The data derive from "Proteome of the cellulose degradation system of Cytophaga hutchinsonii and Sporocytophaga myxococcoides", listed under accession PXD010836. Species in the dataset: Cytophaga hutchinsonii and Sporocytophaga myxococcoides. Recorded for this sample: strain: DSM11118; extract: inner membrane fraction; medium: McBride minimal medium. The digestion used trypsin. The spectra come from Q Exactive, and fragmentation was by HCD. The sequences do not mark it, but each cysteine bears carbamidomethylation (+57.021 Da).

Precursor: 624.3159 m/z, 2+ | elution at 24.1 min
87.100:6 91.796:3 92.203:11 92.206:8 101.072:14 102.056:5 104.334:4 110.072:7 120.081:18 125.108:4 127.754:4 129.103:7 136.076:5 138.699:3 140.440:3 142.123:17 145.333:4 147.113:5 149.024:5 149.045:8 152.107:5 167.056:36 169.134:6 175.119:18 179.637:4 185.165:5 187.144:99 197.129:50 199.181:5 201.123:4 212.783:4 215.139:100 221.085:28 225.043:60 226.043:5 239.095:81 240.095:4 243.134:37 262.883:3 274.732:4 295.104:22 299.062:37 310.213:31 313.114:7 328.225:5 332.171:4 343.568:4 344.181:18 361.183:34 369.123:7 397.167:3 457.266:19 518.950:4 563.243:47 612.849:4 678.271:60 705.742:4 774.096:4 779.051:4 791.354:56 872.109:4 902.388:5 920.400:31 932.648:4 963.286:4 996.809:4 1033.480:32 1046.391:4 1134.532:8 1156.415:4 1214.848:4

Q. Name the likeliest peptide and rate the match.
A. ITLELN[Deamidated]SDGER
Confidence in the match: 0.99
Runners-up: none in contention

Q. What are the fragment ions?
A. 215.139 b2; 187.144 a2; 678.271 y6; 791.354 y7; 197.129 b2-H2O; 563.243 y5; 243.134 internal LE; 361.183 y3; 1033.480 y9; 920.400 y8; 310.213 b3-H2O; 457.266 b4; 344.181 internal TLE; 175.119 y1; 1134.532 y10; 328.225 b3; 902.388 y8-H2O; 102.056 immonium E

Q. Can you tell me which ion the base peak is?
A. mz=215.139; ion=b2; description=the first 2 residues (IT), charge 1+

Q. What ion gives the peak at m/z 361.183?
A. Peak at m/z 361.183, assigned y3: the last 3 residues (GER), charge 1+.